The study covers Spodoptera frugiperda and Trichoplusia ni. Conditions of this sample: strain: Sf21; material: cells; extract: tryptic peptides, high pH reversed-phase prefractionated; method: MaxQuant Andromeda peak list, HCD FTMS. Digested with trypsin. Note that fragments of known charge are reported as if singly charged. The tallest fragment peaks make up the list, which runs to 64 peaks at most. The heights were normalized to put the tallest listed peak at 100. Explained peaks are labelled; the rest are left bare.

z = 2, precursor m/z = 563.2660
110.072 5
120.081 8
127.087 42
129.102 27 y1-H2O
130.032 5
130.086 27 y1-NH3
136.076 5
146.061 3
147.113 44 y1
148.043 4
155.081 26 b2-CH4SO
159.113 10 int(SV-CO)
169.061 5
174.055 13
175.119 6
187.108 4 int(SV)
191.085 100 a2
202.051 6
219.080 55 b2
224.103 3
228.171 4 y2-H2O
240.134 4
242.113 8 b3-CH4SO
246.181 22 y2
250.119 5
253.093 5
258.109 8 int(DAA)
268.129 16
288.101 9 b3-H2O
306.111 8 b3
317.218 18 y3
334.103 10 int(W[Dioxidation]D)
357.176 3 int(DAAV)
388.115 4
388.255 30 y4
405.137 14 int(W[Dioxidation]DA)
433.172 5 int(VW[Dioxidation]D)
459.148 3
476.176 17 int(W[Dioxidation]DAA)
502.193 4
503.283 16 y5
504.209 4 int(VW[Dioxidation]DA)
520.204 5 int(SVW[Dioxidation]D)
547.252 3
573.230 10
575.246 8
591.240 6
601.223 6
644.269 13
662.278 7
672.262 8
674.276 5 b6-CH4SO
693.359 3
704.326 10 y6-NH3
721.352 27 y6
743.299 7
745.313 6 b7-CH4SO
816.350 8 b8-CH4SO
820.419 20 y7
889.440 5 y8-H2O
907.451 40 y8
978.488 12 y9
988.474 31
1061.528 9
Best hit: M[Oxidation]ASVW[Dioxidation]DAAVK
P(correct): 0.90
Modifications: oxidation on M1 and dioxidation on W5 | Chemical formula: C48H76N12O17S | Error: +0.2 ppm | Bond coverage: 9 of 9 | Neutral mass: 1124.517 Da